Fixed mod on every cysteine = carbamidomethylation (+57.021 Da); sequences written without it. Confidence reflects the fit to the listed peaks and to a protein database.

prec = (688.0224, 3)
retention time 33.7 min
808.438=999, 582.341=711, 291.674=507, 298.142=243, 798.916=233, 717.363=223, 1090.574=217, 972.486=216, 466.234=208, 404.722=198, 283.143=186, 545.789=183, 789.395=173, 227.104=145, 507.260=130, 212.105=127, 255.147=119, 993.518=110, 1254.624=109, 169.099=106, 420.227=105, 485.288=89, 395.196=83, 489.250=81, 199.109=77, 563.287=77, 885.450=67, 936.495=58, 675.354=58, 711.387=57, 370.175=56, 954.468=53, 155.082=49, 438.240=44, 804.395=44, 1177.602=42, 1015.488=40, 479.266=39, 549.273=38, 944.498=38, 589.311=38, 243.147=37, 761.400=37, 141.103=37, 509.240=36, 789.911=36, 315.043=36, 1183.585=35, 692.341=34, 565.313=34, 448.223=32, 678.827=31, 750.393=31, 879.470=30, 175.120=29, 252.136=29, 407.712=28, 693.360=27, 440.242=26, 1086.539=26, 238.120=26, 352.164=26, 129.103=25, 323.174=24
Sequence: PAEPAPPGPASPGGAPEPPAAAR 0.99
Formula: C91H140N26O29
Calculated monoisotopic mass: 2061.0280 Da
Precursor error: +8.4 ppm
Explained intensity: 87%
Backbone bonds with an ion: 16 of 22
From protein: Cadherin-related family member 5 (CDHR5, Q9HBB8)
Residues whose order the peaks leave open: P1-A2, P7-G8, P9-A10, P19-A22
Annotation: 141.103 [a2], 155.082 [int. PG], 169.099 [b2], 175.120 [y1], 199.109 [int. EP-CO], 212.105 [int. PGG], 227.104 [int. EP], 243.147 [y5²⁺], 252.136 [int. PPG], 283.143 [int. PGGA], 291.674 [y6²⁺], 298.142 [b3], 323.174 [int. APPG], 395.196 [b4], 404.722 [y8²⁺], 420.227 [int. PAPPG], 438.240 [a5], 440.242 [y9²⁺], 448.223 [b5-H2O], 466.234 [b5], 485.288 [y5], 507.260 [int. PPGPAS], 509.240 [int. PGGAPE], 545.789 [y12²⁺], 563.287 [b6], 565.313 [y6-NH3], 582.341 [y6], 589.311 [y13²⁺], 711.387 [y7], 717.363 [b8], 750.393 [y17²⁺], 789.911 [y18-H2O²⁺], 798.916 [y18²⁺], 808.438 [y8], 879.470 [y9], 885.450 [b10], 936.495 [y10], 944.498 [a11], 954.468 [b11-H2O], 972.486 [b11], 993.518 [y11], 1090.574 [y12], 1177.602 [y13], 1183.585 [b14], 1254.624 [b15]

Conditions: The biological source of the sample is Homo sapiens. For these spectra the fragmentation method was HCD.